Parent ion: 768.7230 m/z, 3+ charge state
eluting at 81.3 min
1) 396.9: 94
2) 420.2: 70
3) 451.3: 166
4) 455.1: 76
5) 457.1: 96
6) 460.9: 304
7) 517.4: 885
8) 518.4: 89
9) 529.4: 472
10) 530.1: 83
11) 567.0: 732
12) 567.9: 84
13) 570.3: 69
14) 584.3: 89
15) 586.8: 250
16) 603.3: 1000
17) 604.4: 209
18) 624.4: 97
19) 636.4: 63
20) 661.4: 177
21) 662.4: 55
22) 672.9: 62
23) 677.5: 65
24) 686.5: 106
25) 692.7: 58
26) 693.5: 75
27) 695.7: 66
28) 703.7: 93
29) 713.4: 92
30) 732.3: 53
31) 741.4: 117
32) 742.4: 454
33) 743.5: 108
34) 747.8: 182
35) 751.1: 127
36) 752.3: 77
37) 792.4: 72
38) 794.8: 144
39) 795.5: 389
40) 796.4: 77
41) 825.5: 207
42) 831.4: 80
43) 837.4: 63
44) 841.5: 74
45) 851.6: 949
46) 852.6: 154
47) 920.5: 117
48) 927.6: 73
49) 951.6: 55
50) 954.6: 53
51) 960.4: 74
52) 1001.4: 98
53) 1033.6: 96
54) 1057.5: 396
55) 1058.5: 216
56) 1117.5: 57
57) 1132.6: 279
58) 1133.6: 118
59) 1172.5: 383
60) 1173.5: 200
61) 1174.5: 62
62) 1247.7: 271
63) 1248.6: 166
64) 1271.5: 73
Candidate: [+304.2071]-DLQMQLVDPEDIPAMER, 99%
Precursor error: +0.4 ppm; Share of listed intensity explained: 69%; Protein: Myomegalin (PDE4DIP, Q5VU43); Location: 813-829; Taxon: Homo sapiens; Observed mass: 2303.147 Da; Order not fixed by the main ion series: L2-Q3, P13-M15, E16-R17
Peak annotations: {"b4^2+": 396.9, "b1": 420.2, "b5^2+": 460.9, "b6^2+": 517.4, "y9^2+": 529.4, "b7^2+": 567.0, "y10^2+": 586.8, "y5": 603.3, "y5 iso1": 604.4, "b8^2+": 624.4, "y11^2+": 636.4, "b3": 661.4, "b3 iso1": 662.4, "b9^2+": 672.9, "b4": 792.4, "b11^2+": 794.8, "y7": 831.4, "b12^2+": 851.6, "b5": 920.5, "y8": 960.4, "b15^2+": 1001.4, "b6": 1033.6, "y9": 1057.5, "y9 iso1": 1058.5, "b7": 1132.6, "b7 iso1": 1133.6, "y10": 1172.5, "y10 iso1": 1173.5, "b8": 1247.7, "b8 iso1": 1248.6, "y11": 1271.5}

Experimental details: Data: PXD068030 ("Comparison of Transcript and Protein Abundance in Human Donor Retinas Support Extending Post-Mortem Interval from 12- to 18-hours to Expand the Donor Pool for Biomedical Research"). Sample source (organism): Homo sapiens. The digestion used trypsin. Note that the data were acquired on Orbitrap Eclipse with CID fragmentation. Fragment m/z values are accurate only to about 0.5.